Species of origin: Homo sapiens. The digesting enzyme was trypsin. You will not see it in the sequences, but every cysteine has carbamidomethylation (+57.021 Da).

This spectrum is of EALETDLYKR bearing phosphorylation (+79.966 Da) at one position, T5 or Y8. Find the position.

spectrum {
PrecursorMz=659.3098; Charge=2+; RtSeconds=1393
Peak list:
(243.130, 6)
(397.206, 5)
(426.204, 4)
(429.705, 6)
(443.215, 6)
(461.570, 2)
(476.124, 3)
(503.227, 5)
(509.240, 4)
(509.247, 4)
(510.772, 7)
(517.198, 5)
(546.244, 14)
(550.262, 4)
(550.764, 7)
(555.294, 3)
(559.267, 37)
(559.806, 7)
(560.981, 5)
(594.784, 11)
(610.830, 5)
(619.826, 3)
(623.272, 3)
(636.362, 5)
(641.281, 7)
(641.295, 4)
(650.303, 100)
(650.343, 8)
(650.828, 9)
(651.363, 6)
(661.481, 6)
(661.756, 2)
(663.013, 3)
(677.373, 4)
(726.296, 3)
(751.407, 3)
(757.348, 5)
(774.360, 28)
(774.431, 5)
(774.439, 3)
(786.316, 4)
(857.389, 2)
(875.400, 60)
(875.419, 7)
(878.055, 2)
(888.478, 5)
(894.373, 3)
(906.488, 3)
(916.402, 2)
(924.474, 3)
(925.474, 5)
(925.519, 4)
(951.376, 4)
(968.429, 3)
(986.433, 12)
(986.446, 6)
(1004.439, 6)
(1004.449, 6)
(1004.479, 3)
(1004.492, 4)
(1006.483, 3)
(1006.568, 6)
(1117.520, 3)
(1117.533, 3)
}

The modification is placed on Y8, which gives EALETDLY(+79.97)KR. Looking at y3 at 546.244 and y5 at 774.360, the match is with Y8, not with T5.

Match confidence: 99%
Peak identities:
- 443.215: b4
- 546.244: y3
- 550.262: y8-H2O^2
- 550.764: y8-NH3^2
- 559.267: y8^2
- 594.784: y9^2
- 641.281: b6-H2O
- 650.303: p-H2O^2
- 774.360: y5
- 857.389: y6-H2O
- 875.400: y6
- 986.433: y7-H2O
- 1004.449: y7
- 1117.533: y8